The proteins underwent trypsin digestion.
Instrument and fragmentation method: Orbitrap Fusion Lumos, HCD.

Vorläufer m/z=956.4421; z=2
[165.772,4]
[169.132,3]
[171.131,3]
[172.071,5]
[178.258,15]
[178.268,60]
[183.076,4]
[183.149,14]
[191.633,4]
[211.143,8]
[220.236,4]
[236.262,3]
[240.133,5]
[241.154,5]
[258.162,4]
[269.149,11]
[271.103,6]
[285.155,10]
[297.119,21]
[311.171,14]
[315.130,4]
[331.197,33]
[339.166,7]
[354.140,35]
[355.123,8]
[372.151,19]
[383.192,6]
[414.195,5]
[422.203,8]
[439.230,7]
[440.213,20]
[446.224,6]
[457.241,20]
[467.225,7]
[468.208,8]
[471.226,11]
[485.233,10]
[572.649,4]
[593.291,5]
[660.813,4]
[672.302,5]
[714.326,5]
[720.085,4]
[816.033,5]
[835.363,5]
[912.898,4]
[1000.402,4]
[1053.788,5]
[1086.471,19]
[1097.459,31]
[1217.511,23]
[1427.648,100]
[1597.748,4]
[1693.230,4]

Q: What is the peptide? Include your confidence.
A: EANGLPLMESNYFDPSK
Posterior probability: 0.99

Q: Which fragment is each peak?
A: {"1427.648": "y12", "354.140": "b4-H2O", "331.197": "y3", "1217.511": "y10", "297.119": "b3-H2O", "457.241": "a5", "1086.471": "y9", "372.151": "b4", "183.149": "internal LP-CO", "471.226": "internal PLME", "485.233": "b5", "285.155": "internal NGL", "355.123": "b4-NH3", "468.208": "b5-NH3", "211.143": "internal LP", "467.225": "b5-H2O", "446.224": "y4", "672.302": "internal PLMESN", "593.291": "y5", "714.326": "y12^2", "172.071": "internal NG", "183.076": "b2-H2O", "1597.748": "y14", "315.130": "b3"}

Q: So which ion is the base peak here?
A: The peak at m/z 1427.648 is the ion y12, which here means the last 12 residues (PLMESNYFDPSK), charge 1+.

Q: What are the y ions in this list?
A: y3, y4, y5, y9, y10, y12 and y14.

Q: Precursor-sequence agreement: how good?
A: m/z calculated: 956.4433. Resulting error: -1.2 ppm.

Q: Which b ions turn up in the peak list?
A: b3, b4 and b5.